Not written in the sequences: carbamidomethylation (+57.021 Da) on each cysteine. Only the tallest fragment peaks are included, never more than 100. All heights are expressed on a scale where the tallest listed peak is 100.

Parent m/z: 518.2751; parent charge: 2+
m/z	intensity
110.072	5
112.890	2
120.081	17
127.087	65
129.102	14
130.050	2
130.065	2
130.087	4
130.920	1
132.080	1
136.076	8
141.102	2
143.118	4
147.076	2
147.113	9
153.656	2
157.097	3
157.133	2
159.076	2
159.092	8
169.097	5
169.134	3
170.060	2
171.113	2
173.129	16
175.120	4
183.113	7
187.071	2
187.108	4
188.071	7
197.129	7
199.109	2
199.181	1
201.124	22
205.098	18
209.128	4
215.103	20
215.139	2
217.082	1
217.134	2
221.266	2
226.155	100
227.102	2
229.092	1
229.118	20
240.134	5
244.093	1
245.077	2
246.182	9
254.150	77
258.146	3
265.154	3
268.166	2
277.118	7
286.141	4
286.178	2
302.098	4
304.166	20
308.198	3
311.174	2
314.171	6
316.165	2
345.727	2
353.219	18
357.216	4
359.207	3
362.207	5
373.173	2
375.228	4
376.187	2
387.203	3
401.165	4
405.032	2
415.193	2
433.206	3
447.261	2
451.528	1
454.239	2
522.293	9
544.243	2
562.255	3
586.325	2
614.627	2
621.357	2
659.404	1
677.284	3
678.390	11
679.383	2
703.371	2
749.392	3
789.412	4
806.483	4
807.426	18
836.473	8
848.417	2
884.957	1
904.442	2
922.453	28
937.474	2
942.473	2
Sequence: IDEGVFEVK, probability 90%
Modified residues: none; Elemental formula: C47H74N10O16; Mass error: +7.0 ppm; Intensity explained: 29%; Backbone bonds with an ion: 8 of 8; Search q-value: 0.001
Assigned peaks:
120.081: imm. F
129.102: y_1-H2O
130.087: y_1-NH3
147.113: y_1
201.124: a_2
229.118: b_2
246.182: y_2
286.141: int EGV
302.098: int DEG
304.166: int GVF
357.216: y_3-H2O
375.228: y_3
376.187: int VFE
401.165: int DEGV
433.206: int EGVF
522.293: y_4
621.357: y_5
678.390: y_6
789.412: y_7-H2O
807.426: y_7
904.442: y_8-H2O
922.453: y_8

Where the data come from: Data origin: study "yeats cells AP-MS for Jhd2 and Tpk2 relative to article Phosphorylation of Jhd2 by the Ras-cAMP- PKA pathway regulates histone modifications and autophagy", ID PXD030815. The sample originates from Saccharomyces cerevisiae. The study asks how glucose availability, via the Ras-cAMP-PKA pathway, regulates histone H3K4 trimethylation through phosphorylation of the demethylase Jhd2 by the PKA subunit Tpk2. Affinity purification-mass spectrometry of tagged Jhd2 and Tpk2 from yeast was used to find interacting proteins and to map Jhd2 phosphorylation sites (S321, S340). Sample conditions: material: affinity-purified protein complexes from cell lysate; medium: YPD rich medium; time: grown to OD600 1.0; extract: anti-FLAG or IgG bead affinity purification, on-bead trypsin digest. The sample was digested using trypsin. Instrument: Q Exactive HF (fragmentation by HCD).